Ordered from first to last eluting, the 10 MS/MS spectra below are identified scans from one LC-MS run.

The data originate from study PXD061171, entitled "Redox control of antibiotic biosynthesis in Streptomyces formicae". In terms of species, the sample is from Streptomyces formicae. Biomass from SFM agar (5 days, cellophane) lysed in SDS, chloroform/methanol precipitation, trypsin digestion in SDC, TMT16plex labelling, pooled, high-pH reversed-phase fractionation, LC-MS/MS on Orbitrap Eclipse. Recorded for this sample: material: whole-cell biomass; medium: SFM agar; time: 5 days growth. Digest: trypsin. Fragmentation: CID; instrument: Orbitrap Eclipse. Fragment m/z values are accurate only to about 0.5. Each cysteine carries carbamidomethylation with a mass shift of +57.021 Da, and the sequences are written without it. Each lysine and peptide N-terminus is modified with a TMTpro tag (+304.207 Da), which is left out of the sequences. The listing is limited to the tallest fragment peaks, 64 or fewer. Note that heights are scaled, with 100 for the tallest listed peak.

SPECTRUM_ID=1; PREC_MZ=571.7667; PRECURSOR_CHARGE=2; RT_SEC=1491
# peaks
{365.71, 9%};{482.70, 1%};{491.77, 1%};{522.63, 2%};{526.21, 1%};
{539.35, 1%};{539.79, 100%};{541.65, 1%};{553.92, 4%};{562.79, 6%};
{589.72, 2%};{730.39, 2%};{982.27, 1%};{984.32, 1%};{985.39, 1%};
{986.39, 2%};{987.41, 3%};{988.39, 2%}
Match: GRPDM[Oxidation]SC
Assignment confidence: fairly confident
PTMs: oxidation on M5 | Calculated monoisotopic mass: 1141.5181 Da | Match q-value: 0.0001 | Source protein: Putative carboxypeptidase (KY5_7109, A0A291QKS6) | Location: 420-426
Peak identities: 365.71 = b4 2+; 562.79 = parent-H2O 2+

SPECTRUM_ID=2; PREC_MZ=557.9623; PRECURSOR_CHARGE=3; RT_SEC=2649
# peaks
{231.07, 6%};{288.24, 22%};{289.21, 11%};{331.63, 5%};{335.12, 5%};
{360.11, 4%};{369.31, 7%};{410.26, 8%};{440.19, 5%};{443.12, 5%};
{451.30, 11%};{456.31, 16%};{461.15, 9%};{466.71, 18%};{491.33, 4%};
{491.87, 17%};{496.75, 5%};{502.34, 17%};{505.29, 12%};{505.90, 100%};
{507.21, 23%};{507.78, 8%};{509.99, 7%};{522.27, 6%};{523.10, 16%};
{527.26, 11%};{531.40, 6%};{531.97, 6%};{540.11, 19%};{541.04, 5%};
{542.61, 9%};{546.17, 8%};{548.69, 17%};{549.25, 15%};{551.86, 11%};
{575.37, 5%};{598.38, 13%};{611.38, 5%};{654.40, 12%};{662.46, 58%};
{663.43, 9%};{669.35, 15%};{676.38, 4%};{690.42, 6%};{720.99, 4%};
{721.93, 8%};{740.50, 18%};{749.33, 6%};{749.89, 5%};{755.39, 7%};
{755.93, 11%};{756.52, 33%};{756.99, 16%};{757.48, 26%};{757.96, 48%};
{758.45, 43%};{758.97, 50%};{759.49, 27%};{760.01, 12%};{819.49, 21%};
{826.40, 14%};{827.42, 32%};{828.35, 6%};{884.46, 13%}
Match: AAQDELAAASHQR
Assignment confidence: fairly confident
PTMs: only the fixed ones | Calculated monoisotopic mass: 1670.8661 Da | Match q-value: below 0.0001 | Source protein: 3-ketoacyl-CoA thiolase, Acetyl-CoA acetyltransferase (KY5_4612, A0A291QCX1) | Location: 195-207
Peak identities: 440.19 = y3 +HQR; 527.26 = y4 +S; 598.38 = y5 +A; 669.35 = y6 +A; 740.50 = y7 +A; 491.87 = y9 2+ +EL; 549.25 = y10 2+ +D; 575.37 = b3 +AAQ; 690.42 = b4 +D; 819.49 = b5 +E; 466.71 = b6 2+ +L; 502.34 = b7 2+ +A; 662.46 = a4

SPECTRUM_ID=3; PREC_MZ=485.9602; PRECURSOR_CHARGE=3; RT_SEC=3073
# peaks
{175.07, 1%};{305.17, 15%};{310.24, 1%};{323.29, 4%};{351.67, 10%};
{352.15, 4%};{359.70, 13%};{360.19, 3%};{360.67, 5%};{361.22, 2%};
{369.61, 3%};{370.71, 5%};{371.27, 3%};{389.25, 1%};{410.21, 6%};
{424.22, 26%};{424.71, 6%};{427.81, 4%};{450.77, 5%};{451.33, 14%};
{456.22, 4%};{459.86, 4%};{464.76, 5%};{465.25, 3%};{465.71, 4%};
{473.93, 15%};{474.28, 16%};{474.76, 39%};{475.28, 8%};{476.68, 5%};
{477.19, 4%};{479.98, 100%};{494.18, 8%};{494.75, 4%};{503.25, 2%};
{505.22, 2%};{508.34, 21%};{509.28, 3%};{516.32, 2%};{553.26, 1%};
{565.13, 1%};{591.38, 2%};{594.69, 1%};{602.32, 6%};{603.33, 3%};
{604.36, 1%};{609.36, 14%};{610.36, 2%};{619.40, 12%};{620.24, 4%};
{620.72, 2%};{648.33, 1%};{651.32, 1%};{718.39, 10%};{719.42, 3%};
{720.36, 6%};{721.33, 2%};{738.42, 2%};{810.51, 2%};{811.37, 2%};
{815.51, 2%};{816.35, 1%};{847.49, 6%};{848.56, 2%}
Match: TVNVETGK
Assignment confidence: confident
PTMs: only the fixed ones | Calculated monoisotopic mass: 1454.8590 Da | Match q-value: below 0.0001 | Source protein: Tat pathway signal sequence domain protein (KY5_6312, A0A291QHP4) | Location: 131-138
Peak identities: 451.33 = y1 +K; 508.34 = y2 +G; 609.36 = y3 +T; 305.17 = y3 2+; 738.42 = y4 +E; 619.40 = b3 +TVN; 718.39 = b4 +V; 359.70 = b4 2+; 847.49 = b5 +E; 424.22 = b5 2+; 474.76 = b6 2+ +T; 602.32 = b3-NH3; 479.98 = parent-H2O 3+; 509.28 = y2 isotope; 603.33 = b3-NH3 isotope; 610.36 = y3 isotope; 620.24 = b3 isotope; 719.42 = b4 isotope; 848.56 = b5 isotope

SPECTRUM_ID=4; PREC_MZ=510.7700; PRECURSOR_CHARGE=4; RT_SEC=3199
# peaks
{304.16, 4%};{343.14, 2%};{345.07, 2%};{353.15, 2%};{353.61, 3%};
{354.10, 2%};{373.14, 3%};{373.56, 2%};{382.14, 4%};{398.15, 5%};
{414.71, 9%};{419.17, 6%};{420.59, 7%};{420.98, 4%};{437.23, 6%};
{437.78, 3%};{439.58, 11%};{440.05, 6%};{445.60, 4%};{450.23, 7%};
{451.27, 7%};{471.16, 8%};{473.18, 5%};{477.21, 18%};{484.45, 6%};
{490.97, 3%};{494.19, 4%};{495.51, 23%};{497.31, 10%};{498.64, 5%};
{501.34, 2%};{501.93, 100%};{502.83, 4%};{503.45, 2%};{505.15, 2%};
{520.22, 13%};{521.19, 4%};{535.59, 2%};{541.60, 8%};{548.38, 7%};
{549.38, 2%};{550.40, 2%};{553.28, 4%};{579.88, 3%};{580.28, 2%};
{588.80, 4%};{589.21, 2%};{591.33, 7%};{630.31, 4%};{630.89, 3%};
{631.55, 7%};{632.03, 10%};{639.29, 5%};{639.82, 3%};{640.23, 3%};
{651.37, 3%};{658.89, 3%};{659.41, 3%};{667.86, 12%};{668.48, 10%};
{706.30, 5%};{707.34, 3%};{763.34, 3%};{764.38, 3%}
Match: HGIHAVVGTTGWTDER
Assignment confidence: fairly confident
PTMs: only the fixed ones | Calculated monoisotopic mass: 2039.0509 Da | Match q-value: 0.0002 | Source protein: 4-hydroxy-tetrahydrodipicolinate reductase (dapB, A0ABY3WLH9) | Location: 71-86
Peak identities: 304.16 = y2 +ER; 419.17 = y3 +D; 520.22 = y4 +T; 763.34 = y6 +GW; 477.21 = y13 3+; 667.86 = b11 2+; 501.93 = b12-H2O 3+; 471.16 = a2 or y13-H2O 3+; 521.19 = y4 isotope

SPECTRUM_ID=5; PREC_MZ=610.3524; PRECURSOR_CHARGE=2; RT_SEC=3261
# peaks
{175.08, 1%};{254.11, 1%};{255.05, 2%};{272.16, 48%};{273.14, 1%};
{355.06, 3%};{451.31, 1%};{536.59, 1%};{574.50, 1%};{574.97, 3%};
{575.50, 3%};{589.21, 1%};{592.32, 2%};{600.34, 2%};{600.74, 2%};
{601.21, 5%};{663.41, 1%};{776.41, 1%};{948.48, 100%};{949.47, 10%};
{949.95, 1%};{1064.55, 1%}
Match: SSALLGDPR
Assignment confidence: confident
PTMs: only the fixed ones | Calculated monoisotopic mass: 1218.6893 Da | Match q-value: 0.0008 | Source protein: Serine/threonine protein kinase (KY5_4050, A0A291QBX3) | Location: 120-128
Peak identities: 175.08 = y1 +R; 272.16 = y2 +P; 663.41 = b4; 776.41 = b5 +L; 948.48 = b7 +GD; 254.11 = y2-H2O; 601.21 = parent-H2O 2+; 949.47 = b7 isotope

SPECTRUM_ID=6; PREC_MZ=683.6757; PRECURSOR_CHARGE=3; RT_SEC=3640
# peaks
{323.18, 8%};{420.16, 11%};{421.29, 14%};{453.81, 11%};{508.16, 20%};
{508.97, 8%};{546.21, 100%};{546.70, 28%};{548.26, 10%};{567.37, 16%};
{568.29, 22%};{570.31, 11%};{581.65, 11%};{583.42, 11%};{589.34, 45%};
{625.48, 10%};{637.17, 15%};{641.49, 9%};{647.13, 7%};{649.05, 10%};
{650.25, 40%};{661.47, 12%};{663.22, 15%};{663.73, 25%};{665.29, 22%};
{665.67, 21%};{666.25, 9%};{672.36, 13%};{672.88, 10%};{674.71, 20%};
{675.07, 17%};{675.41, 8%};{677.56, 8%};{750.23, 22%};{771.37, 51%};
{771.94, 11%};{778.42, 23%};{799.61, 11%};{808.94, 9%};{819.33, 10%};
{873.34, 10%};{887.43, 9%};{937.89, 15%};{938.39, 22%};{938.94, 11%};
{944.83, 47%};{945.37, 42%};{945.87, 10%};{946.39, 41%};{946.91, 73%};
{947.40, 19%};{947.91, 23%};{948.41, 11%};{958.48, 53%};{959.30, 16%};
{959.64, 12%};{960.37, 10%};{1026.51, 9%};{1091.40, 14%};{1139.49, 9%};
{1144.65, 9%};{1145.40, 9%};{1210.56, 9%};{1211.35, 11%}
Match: EREGEADAHLEWFR
Assignment confidence: confident
PTMs: only the fixed ones | Calculated monoisotopic mass: 2048.0036 Da | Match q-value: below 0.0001 | Source protein: NG,NG-dimethylarginine dimethylaminohydrolase 1 (KY5_2281, A0A291Q6F3) | Location: 81-94
Peak identities: 508.16 = y3 +WFR; 750.23 = y5 +LE; 887.43 = y6 +H; 958.48 = y7 +A; 665.67 = y11 2+; 1091.40 = b7; 546.21 = b7 2+; 581.65 = b8 2+ +A; 650.25 = b9 2+ +H; 771.37 = b11 2+ +LE; 937.89 = b13 2+ +WF; 637.17 = y4 or y10 2+; 677.56 = parent-H2O 3+; 508.97 = y3 isotope; 959.30 = y7 isotope

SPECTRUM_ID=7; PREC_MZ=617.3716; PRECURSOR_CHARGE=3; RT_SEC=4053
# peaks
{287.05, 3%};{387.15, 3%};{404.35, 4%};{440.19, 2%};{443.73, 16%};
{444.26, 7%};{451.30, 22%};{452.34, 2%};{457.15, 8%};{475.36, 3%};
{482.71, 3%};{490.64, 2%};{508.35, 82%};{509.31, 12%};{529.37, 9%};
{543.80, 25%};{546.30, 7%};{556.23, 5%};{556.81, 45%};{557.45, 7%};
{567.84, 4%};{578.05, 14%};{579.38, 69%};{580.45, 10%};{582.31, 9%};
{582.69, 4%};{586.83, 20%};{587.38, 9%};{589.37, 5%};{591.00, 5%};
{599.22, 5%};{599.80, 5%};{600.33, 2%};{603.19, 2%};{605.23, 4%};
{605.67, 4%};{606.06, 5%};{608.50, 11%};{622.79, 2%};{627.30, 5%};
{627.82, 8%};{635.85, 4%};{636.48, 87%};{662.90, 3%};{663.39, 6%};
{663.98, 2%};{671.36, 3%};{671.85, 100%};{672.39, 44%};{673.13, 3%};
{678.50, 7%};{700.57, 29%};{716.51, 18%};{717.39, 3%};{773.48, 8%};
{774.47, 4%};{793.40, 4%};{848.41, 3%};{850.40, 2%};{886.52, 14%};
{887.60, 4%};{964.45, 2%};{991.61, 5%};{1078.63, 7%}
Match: VAAAVGINGDVAGK
Assignment confidence: confident
PTMs: only the fixed ones | Calculated monoisotopic mass: 1849.0918 Da | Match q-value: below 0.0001 | Source protein: GMP reductase (guaB1, A0A291Q3B7) | Location: 218-231
Peak identities: 451.30 = y1 +K; 508.35 = y2 +G; 579.38 = y3 +A; 678.50 = y4 +V; 793.40 = y5 +D; 850.40 = y6 +G; 964.45 = y7 +N; 567.84 = y9 2+ +GI; 404.35 = b1 +V; 475.36 = b2 +A; 546.30 = b3 +A; 716.51 = b5 +AV; 773.48 = b6 +G; 886.52 = b7 +I; 443.73 = b7 2+; 529.37 = b9 2+ +NG; 586.83 = b10 2+ +D; 636.48 = b11 2+ +V; 671.85 = b12 2+ +A; 700.57 = b13 2+ +G; 608.50 = y10-H2O 2+; 578.05 = b10-H2O 2+; 452.34 = y1 isotope; 509.31 = y2 isotope; 580.45 = y3 isotope; 717.39 = b5 isotope; 774.47 = b6 isotope; 887.60 = b7 isotope

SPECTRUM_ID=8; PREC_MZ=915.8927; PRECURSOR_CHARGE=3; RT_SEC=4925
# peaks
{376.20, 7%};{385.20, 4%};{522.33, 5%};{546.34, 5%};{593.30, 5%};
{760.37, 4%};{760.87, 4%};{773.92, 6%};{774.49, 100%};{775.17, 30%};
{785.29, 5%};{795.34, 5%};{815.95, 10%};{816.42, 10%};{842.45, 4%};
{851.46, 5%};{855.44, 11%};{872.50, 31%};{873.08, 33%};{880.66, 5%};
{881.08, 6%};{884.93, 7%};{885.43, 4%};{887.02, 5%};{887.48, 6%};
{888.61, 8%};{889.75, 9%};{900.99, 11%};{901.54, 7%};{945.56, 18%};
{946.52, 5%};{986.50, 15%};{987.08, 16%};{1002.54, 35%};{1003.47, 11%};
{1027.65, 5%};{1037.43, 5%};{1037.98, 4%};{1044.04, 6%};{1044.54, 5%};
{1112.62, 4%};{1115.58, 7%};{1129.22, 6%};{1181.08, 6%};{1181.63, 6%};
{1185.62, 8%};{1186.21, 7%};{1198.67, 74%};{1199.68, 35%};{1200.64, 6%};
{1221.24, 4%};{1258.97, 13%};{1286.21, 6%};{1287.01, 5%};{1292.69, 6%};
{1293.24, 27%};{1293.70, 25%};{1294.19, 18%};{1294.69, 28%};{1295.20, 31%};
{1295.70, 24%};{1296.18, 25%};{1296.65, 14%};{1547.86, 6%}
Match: AIGIDLDIKPGVGPVVAHPIR
Assignment confidence: confident
PTMs: only the fixed ones | Calculated monoisotopic mass: 2744.6562 Da | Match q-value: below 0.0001 | Source protein: Uroporphyrinogen decarboxylase (hemE, A0A291QHD5) | Location: 96-116
Peak identities: 385.20 = y3 +PIR; 522.33 = y4 +H; 593.30 = y5 +A; 888.61 = y8 +PVV; 945.56 = y9 +G; 1044.54 = y10 +V; 1198.67 = y12 +PG; 815.95 = y13 2+ +K; 872.50 = y14 2+ +I; 987.08 = y16 2+ +LD; 1044.04 = y17 2+ +D; 1129.22 = y19 2+ +GI; 1185.62 = y20 2+ +I; 376.20 = b1 +A; 546.34 = b3 +IG; 774.49 = b5 +ID; 887.48 = b6 +L; 1002.54 = b7 +D; 1115.58 = b8 +I; 1547.86 = b9 +K; 851.46 = b11 2+ +PG; 900.99 = b12 2+ +V; 1112.62 = b17 2+; 1286.21 = b20 2+ +HPI; 946.52 = y9 isotope; 1003.47 = b7 isotope; 1199.68 = y12 isotope

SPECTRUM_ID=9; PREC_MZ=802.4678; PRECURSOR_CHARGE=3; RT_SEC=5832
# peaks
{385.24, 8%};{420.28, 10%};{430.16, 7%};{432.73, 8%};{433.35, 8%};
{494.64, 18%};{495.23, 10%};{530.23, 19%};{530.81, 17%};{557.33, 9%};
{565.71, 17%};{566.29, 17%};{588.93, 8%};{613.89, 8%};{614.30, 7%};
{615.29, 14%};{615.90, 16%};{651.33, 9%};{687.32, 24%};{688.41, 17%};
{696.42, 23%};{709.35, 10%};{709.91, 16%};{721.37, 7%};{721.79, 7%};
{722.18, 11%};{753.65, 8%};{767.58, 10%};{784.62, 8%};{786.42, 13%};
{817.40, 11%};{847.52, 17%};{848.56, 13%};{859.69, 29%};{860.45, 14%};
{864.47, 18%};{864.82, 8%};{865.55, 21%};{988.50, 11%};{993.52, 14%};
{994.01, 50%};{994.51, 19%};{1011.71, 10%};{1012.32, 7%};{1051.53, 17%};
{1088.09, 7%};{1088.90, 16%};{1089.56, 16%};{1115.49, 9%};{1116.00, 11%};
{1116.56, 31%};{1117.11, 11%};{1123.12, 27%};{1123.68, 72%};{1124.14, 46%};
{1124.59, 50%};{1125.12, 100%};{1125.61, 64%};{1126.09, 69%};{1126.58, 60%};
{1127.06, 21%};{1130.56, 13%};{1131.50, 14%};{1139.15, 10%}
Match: DLYYEAAVAGAIPLIRPLR
Assignment confidence: fairly confident
PTMs: only the fixed ones | Calculated monoisotopic mass: 2404.3803 Da | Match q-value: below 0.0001 | Source protein: Homoserine dehydrogenase (KY5_5472, A0A291QFA9) | Location: 126-144
Peak identities: 385.24 = y3 +PLR; 767.58 = y6 +LIR; 864.47 = y7 +P; 432.73 = y7 2+; 588.93 = y11 2+; 709.35 = y14 2+ +AAV; 994.01 = y18 2+; 420.28 = b1 +D; 696.42 = b3 +LY; 988.50 = b5 +YE; 1130.56 = b7 +AA; 1116.56 = b18 2+

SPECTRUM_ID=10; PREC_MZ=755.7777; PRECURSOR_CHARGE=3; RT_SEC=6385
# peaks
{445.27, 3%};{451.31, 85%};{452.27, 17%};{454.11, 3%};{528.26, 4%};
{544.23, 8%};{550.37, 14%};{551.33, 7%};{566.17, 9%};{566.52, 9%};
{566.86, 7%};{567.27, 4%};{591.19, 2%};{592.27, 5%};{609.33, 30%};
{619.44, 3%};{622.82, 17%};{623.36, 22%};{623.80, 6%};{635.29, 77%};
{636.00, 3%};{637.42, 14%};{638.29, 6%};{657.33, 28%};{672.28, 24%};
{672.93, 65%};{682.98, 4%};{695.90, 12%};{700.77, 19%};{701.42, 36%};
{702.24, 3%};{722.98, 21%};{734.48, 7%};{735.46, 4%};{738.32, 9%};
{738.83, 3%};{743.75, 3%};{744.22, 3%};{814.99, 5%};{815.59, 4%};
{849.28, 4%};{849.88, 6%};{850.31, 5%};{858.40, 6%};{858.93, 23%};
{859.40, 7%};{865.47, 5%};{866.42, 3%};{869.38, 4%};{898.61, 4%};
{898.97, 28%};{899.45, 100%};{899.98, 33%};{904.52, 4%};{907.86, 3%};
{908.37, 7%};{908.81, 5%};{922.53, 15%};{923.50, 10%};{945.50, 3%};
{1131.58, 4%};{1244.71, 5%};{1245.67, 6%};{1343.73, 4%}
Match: EVLGELDALVGLDSVK
Assignment confidence: fairly confident
PTMs: only the fixed ones | Calculated monoisotopic mass: 2264.3125 Da | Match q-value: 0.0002 | Source protein: Putative sporulation protein K (KY5_0841, A0A291Q2A6) | Location: 537-552
Peak identities: 451.31 = y1 +K; 550.37 = y2 +V; 637.42 = y3 +S; 865.47 = y5 +LD; 922.53 = y6 +G; 945.50 = b6; 1131.58 = b8 +DA; 566.17 = b8 2+; 1244.71 = b9 +L; 623.36 = b9 2+; 1343.73 = b10 +V; 672.28 = b10 2+; 700.77 = b11 2+ +G; 814.99 = b13 2+ +LD; 858.93 = b14 2+ +S; 619.44 = y3-H2O; 734.48 = y4-H2O; 904.52 = y6-H2O; 898.97 = b15-H2O 2+; 452.27 = y1 isotope; 551.33 = y2 isotope; 638.29 = y3 isotope; 866.42 = y5 isotope; 923.50 = y6 isotope